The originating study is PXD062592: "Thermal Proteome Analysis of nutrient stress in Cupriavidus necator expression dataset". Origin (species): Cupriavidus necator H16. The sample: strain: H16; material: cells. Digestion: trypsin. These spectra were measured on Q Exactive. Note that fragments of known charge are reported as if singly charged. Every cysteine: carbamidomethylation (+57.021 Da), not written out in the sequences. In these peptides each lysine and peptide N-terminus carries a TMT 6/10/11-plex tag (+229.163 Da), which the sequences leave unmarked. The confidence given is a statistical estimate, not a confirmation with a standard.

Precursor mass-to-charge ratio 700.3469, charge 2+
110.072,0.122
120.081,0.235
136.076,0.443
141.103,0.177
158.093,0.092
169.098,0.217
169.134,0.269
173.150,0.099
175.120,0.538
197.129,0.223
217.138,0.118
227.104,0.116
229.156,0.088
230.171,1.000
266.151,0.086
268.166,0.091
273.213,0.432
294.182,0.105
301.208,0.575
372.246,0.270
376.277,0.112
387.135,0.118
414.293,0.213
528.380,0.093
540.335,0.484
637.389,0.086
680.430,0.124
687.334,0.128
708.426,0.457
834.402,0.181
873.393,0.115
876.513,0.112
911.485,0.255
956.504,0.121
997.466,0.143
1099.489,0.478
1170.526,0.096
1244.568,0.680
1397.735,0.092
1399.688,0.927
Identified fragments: y1 +R 175.120, y6 873.393, y8 +PE 1099.489, b1 +A 301.208, b4 +PEC 687.334, b5 +F 834.402, b6 +Y 997.466, y1-NH3 158.093, a1 273.213, precursor 1399.688, internal-PEC 387.135, immonium F 120.081, immonium Y 136.076, intact tag 230.171
Suggested sequence: APECFYVER (99%)
PTMs: only the fixed ones
Molecular formula: C60[13C]4H95N14[15N]O18S
Bond coverage: 6 of 8
Protein match: Malic enzyme (NAD-binding) (maeA, Q0K6Z3)
Organism: Cupriavidus necator
Order not fixed by the main ion series: P2-E3, V7-E8